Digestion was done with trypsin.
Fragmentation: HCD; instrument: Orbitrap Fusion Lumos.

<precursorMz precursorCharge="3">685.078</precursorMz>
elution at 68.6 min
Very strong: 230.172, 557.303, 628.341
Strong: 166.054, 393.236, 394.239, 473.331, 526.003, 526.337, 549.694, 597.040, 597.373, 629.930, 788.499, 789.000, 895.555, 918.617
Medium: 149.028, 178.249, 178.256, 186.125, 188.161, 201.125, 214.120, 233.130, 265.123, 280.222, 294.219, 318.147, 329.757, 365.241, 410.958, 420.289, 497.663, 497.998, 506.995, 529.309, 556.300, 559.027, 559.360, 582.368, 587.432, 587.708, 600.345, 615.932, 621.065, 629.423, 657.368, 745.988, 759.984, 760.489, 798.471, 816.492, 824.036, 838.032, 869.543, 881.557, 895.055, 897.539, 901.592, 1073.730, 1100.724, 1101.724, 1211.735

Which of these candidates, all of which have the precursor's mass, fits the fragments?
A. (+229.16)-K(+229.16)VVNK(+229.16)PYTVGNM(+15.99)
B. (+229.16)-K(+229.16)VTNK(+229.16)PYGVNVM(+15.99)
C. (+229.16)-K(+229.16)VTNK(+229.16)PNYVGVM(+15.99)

Pick B, (+229.16)-K(+229.16)VTNK(+229.16)PYGVNVM(+15.99). Matched b and y ions stand at 3 for A, 10 for B and 7 for C.

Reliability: almost certain
Fragment annotation:
166.05 → y1
201.13 → y2-CH4SO
230.17 → tag ion
265.12 → y2
294.22 → b1++
587.43 → b1
629.93 → b5++
759.98 → b7++
760.49 → b7++ isotope
788.50 → b8++
789.00 → b8++ isotope
838.03 → b9++
895.06 → b10++
895.56 → b10++ isotope
901.59 → b4